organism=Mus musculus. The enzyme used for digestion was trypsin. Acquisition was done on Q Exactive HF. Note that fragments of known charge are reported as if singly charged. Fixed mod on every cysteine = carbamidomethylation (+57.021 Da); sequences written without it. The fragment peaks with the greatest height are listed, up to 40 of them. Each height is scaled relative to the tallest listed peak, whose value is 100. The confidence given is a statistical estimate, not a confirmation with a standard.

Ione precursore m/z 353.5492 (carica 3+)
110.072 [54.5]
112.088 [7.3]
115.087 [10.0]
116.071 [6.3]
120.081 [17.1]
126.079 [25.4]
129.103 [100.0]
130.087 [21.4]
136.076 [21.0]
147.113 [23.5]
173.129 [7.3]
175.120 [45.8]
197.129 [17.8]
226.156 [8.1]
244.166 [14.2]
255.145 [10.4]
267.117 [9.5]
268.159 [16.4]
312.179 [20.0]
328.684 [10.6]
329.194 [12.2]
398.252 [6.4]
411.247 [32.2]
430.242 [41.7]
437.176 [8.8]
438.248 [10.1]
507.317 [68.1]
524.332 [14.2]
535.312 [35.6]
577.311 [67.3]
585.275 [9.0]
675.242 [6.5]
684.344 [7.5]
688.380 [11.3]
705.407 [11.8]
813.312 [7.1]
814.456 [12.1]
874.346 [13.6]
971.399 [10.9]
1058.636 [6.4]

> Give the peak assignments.
y1 175.120
y2 312.179
y3 411.247
y4 524.332
b4 398.252
b5 535.312
b5^2 268.159
a5 507.317
precursor 1058.636
Imm-H 110.072
Imm-R-17 112.088

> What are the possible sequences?
ARLGHLVHR
Assignment confidence: 0.99